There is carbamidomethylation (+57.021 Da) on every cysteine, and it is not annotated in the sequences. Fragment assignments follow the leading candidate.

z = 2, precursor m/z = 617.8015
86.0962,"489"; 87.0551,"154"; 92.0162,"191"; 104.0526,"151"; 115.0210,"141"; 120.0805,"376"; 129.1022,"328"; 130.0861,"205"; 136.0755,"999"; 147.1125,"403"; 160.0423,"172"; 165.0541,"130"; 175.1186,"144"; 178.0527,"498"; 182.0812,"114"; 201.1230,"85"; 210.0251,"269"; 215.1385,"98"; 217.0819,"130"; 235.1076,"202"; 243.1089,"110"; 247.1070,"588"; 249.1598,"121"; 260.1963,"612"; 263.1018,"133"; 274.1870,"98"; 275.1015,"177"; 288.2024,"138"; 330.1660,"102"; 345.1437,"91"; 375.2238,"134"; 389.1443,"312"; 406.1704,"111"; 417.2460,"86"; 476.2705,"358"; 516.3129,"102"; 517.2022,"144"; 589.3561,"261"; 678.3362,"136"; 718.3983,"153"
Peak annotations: 147.1125 is y1, 260.1963 is y2, 375.2238 is y3, 476.2705 is y4, 589.3561 is y5, 718.3983 is y6, 275.1015 is b2, 389.1443 is b3, 517.2022 is b4, 129.1022 is y1-H2O, 130.0861 is y1-NH3, 247.1070 is a2, 215.1385 is int IT, 217.0819 is int TD, 243.1089 is int NQ, 330.1660 is int ITD, 406.1704 is int YNQ, 86.0962 is L/I immonium, 87.0551 is N immonium, 136.0755 is Y immonium
Assignment: (pyro)-QYNQEITDLK [confident, 99%]
Modified residues: cyclisation to pyroglutamate on the N-terminus; Chemical formula: C54H83N13O20; Theoretical neutral mass: 1233.5877 Da; Bonds covered: 8 of 9; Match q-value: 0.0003; Protein: Piwi-like protein 1 (Piwil1, Q9JMB7); Residues: 350-359; Taxon: Mus musculus; Residues the ladder does not order: Q1-Y2

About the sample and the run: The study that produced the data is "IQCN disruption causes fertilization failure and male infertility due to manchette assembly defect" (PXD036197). Sample origin: Mus musculus. Sample conditions: strain: C57BL/6J; material: testis; time: 8 weeks of age; extract: calmodulin immunoprecipitation eluate. The peptides result from digestion with trypsin. Acquisition was done on Q Exactive HF. Note that fragments of known charge are reported as if singly charged.